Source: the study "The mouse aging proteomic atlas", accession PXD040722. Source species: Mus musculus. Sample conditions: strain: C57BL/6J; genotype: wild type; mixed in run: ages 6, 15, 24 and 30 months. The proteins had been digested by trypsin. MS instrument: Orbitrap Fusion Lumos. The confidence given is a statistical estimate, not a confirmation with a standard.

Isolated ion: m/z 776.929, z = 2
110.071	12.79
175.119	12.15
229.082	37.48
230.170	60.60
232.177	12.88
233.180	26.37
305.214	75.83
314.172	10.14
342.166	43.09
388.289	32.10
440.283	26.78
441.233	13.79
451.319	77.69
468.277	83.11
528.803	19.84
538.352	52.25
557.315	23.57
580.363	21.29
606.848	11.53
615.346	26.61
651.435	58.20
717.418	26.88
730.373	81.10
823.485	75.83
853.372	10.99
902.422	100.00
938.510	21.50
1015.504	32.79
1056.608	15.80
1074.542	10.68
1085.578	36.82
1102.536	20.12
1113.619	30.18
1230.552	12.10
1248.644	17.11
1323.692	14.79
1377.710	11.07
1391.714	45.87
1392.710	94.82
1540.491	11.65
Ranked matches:
1. (tmtpro)-YFDGDLSK(tmtpro), 99%
Calculated mass: 1551.8430 Da
Intensity explained: 55%
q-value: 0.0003
Measured neutral mass: 1551.843 Da
Residues the ladder does not order: G4-D5
Peak assignments:
110.071	12.79 <none>
175.119	12.15 <none>
229.082	37.48 <none>
230.170	60.60 <none>
232.177	12.88 <none>
233.180	26.37 <none>
305.214	75.83 <cleaved tag>
314.172	10.14 <none>
342.166	43.09 <none>
388.289	32.10 <none>
440.283	26.78 <a1>
441.233	13.79 <none>
451.319	77.69 <y1>
468.277	83.11 <b1>
528.803	19.84 <none>
538.352	52.25 <y2>
557.315	23.57 <none>
580.363	21.29 <none>
606.848	11.53 <none>
615.346	26.61 <b2>
651.435	58.20 <y3>
717.418	26.88 <none>
730.373	81.10 <b3>
823.485	75.83 <y5>
853.372	10.99 <none>
902.422	100.00 <b5>
938.510	21.50 <y6>
1015.504	32.79 <b6>
1056.608	15.80 <none>
1074.542	10.68 <a7>
1085.578	36.82 <y7>
1102.536	20.12 <b7>
1113.619	30.18 <none>
1230.552	12.10 <none>
1248.644	17.11 <none>
1323.692	14.79 <none>
1377.710	11.07 <none>
1391.714	45.87 <none>
1392.710	94.82 <none>
1540.491	11.65 <none>